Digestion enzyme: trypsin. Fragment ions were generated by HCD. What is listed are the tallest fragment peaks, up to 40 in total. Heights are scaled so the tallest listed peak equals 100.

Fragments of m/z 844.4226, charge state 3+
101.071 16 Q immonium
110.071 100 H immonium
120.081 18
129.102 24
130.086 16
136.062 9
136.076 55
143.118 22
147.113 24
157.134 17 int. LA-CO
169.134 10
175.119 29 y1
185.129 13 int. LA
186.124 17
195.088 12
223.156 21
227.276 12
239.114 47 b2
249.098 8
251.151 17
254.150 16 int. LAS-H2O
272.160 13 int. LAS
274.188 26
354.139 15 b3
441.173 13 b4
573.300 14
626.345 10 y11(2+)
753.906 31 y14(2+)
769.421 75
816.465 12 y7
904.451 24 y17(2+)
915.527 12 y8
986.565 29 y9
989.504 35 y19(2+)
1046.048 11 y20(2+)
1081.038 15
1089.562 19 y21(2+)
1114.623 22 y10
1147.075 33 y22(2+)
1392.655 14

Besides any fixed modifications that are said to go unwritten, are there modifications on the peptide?
None.

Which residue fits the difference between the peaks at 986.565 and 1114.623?
Measured gap 128.058 versus residue mass 128.059: a match to glutamine (Q).

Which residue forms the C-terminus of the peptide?
Arginine (R)

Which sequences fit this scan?
THDSIGLGEDGPTHQAVEQLASLR (99%)

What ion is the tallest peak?
mz=110.071; ion=H immonium; description=the immonium ion of histidine

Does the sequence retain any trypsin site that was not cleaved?
Zero missed sites.